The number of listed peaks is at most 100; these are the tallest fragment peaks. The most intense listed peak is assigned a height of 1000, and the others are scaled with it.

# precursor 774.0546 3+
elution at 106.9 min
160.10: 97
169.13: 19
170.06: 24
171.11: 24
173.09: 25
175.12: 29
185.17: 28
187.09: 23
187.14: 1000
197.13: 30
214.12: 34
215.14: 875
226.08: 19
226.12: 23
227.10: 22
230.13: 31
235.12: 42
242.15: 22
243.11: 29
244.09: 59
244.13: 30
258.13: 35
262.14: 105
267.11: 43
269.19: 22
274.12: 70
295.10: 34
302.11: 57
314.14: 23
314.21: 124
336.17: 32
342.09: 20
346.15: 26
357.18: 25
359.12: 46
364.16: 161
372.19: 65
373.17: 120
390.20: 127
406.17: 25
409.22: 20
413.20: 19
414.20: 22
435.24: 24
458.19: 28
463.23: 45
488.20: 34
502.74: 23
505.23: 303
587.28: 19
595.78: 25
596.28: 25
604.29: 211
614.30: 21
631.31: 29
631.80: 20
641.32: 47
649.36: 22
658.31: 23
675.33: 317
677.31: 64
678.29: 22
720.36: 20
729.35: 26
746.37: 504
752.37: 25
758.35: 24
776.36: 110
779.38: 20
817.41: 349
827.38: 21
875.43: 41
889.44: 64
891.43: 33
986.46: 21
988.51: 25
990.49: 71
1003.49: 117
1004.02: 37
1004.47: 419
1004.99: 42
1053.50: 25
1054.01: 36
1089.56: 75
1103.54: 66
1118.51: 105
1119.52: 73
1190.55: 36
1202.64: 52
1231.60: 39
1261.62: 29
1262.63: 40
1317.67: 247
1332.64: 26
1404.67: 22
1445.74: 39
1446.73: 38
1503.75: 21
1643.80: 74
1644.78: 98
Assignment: TLVPEHPTDVLDWAAAVDQDK
Confidence: 0.99
Also possible: none
Chemical formula: C103H158N26O35
Cleavages seen: 14 of 20
Residues whose order the peaks leave open: T1-L2, P4-H6, P7-D9, D20-K21
Ions assigned:
- int AV, 171.11
- a2, 187.14
- b2-H2O, 197.13
- int AAA, 214.12
- b2, 215.14
- int PE, 227.10
- int WA-CO, 230.13
- int HP, 235.12
- int AAV, 242.15
- int DQ, 244.09
- y2-H2O, 244.13
- int WA, 258.13
- y2, 262.14
- int EH, 267.11
- int DW-CO, 274.12
- int DW, 302.11
- int PTD, 314.14
- b3, 314.21
- int HPT, 336.17
- int PEH-H2O, 346.15
- int AAVD, 357.18
- int DQD, 359.12
- int PEH, 364.16
- y3-H2O, 372.19
- y3-NH3, 373.17
- y3, 390.20
- int PTDV, 413.20
- int AVDQ, 414.20
- int VDQD, 458.19
- int VPEH, 463.23
- y4-NH3, 488.20
- y4, 505.23
- y5, 604.29
- int PTDVLD, 641.32
- y6, 675.33
- y7, 746.37
- y8, 817.41
- y9-NH3, 986.46
- b9, 990.49
- y9, 1003.49
- y19^2, 1053.50
- y19^2 13C, 1054.01
- b10, 1089.56
- y10, 1118.51
- b11, 1202.64
- y11, 1231.60
- b12, 1317.67
- b13, 1503.75
- y15, 1643.80

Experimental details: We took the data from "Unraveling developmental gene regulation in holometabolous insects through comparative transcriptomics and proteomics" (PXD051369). The sample under study is from Bombyx mori. Sample conditions: material: whole animal; time: egg, freshly laid (white); stage: egg. Protein cleavage by trypsin. Instrument: Orbitrap Exploris 480 (fragmentation by HCD).